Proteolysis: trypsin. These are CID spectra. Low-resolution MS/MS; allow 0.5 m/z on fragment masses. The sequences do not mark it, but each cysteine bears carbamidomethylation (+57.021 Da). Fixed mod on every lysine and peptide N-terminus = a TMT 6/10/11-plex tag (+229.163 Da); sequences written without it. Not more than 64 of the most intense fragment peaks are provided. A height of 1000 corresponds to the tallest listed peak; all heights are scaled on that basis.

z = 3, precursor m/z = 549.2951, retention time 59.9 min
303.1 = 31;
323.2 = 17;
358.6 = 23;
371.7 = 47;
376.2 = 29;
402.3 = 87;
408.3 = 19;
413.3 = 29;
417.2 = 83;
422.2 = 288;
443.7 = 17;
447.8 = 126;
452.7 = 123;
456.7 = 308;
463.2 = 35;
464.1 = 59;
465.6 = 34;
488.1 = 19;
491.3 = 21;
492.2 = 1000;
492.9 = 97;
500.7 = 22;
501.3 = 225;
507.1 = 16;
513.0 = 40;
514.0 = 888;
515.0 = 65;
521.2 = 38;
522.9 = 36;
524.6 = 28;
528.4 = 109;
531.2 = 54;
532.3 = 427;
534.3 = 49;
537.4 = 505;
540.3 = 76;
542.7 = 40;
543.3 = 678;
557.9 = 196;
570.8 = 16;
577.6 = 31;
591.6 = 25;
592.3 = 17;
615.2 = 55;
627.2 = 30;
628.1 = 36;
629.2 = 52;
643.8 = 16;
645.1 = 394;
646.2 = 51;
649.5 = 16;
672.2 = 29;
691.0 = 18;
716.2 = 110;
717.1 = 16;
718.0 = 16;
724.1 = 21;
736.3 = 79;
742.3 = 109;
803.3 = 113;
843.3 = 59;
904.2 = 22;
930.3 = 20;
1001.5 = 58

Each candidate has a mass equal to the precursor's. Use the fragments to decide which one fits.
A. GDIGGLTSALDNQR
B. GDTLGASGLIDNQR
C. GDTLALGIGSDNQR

A, peptide GDIGGLTSALDNQR. The b and y ions that match come to 18 for A, 8 for B and 4 for C.

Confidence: 99%
Annotated peaks: 303.1 (y2+); 417.2 (y3+); 532.3 (y4+); 645.1 (y5+); 716.2 (y6+); 803.3 (y7+); 452.7 (y8++); 537.4 (y10++); 629.2 (b5+); 742.3 (b6+); 843.3 (b7+); 422.2 (b7++); 930.3 (b8+); 465.6 (b8++); 1001.5 (b9+); 501.3 (b9++); 557.9 (b10++); 615.2 (b11++); 736.3 (b13++); 627.2 (y5-H2O+); 456.7 (b8-H2O++); 492.2 (b9-H2O++); 402.3 (y7++ or b2+); 543.3 (parent-H2O+++); 646.2 (y5+ isotope); 717.1 (y6+ isotope)